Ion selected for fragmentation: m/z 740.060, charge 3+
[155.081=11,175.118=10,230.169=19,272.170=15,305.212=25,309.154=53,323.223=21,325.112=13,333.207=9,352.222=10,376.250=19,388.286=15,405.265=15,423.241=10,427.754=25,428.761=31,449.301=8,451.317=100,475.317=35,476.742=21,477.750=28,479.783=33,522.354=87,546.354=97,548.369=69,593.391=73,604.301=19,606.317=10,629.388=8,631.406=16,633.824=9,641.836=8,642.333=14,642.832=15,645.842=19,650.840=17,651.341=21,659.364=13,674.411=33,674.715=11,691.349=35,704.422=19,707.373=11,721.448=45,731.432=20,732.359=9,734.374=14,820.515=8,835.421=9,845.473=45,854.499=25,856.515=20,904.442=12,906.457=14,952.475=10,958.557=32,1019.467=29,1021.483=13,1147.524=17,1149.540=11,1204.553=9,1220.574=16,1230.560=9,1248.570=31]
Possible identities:
#1 [TMTpro]-AVAQGNLSS[Phospho]ADVQAAK[TMTpro], probability 50%
#2 [TMTpro]-AVAQGNLS[Phospho]SADVQAAK[TMTpro], probability 45%
The doubt is over which residue is modified.
Explained peaks under the best match: 305.21 (tag ion); 376.25 (b1); 451.32 (y1); 475.32 (b2); 522.35 (y2); 546.35 (b3); 593.39 (y3); 674.41 (b4); 704.42 (y4-17); 721.45 (y4); 731.43 (b5); 820.52 (y5); 845.47 (b6); 958.56 (b7)

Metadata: Experimental condition: fraction: 6. Peptides were generated by digestion with trypsin. Frag. method: HCD.